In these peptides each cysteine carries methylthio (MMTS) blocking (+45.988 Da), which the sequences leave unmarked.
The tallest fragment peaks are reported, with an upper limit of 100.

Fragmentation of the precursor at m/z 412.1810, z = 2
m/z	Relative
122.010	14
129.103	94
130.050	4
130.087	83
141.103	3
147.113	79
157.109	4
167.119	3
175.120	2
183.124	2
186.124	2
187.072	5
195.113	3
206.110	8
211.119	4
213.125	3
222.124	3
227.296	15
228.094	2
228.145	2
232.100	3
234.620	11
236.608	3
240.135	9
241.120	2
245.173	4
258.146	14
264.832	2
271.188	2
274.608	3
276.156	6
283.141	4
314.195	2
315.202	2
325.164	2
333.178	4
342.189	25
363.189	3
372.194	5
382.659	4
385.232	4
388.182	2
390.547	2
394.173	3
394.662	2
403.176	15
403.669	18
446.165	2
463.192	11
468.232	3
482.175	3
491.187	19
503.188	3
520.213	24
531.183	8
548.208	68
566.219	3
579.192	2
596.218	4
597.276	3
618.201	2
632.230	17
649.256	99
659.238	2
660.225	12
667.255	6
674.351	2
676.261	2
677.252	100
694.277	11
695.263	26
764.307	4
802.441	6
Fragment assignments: 147.113 y1 +K | 276.156 y2 +E | 333.178 y3 +G | 482.175 y4 +C | 596.218 y5 +N | 667.255 y6 +A | 228.145 b2 +RA | 342.189 b3 +N | 491.187 b4 +C | 548.208 b5 +G | 274.608 b5++ | 677.252 b6 +E | 129.103 y1-H2O | 130.087 y1-NH3 | 258.146 y2-H2O | 579.192 y5-NH3 | 211.119 b2-NH3 | 325.164 b3-NH3 | 531.183 b5-NH3 | 659.238 b6-H2O | 660.225 b6-NH3 | 314.195 a3 | 463.192 a4 | 520.213 a5 | 649.256 a6 | 403.176 parent-H2O++ | 403.669 parent-NH3++ | 187.072 internal GE
Sequence: RANCGEK
P(correct): 0.99
Theoretical neutral mass: 822.3476 Da
Intensity explained: 77%
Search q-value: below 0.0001
Residues whose order the peaks leave open: none

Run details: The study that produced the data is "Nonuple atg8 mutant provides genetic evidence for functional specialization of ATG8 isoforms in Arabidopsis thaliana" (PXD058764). The specimen is from Arabidopsis thaliana. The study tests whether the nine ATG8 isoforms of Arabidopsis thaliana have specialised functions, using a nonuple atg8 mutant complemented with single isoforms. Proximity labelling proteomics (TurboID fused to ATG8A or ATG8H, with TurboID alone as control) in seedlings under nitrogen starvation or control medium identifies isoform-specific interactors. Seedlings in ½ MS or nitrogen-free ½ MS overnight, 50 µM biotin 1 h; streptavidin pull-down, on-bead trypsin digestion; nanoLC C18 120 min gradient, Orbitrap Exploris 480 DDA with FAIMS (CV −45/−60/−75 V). Conditions of this sample: strain: Col-0; material: seedlings, 7-day-old; extract: streptavidin pull-down of biotinylated proteins, on-bead trypsin digest. The digest was prepared with trypsin. Precursors were fragmented using HCD; instrument: Orbitrap Exploris 480.